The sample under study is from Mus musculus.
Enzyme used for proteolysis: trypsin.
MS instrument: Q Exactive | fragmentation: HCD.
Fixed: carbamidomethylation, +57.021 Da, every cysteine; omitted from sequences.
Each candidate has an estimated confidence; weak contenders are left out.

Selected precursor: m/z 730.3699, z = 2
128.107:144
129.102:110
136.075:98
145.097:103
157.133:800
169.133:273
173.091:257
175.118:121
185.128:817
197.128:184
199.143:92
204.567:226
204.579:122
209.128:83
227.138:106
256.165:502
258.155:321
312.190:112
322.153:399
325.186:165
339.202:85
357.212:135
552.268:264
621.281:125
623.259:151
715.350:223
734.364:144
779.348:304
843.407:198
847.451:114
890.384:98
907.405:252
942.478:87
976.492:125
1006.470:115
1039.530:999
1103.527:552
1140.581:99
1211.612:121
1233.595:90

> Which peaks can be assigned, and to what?
145.097 int. AT-CO, 157.133 a2, 169.133 int. PV-CO, 173.091 int. AT, 175.118 y1, 185.128 b2, 197.128 int. PV, 256.165 b3, 258.155 y2-CH4SO, 322.153 y2, 325.186 int. PVQ, 339.202 b4-H2O, 357.212 b4, 552.268 y9++, 623.259 y4, 715.350 y6-CH4SO, 779.348 y6, 843.407 y7-CH4SO, 890.384 y7-NH3, 907.405 y7, 942.478 y8-CH4SO, 1006.470 y8, 1039.530 y9-CH4SO, 1103.527 y9, 1140.581 y10-CH4SO, 1211.612 y11-CH4SO

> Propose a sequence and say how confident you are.
AIATPVQGVWDM[+15.9949]R
Probability: 99%
Lower-ranked matches: nothing close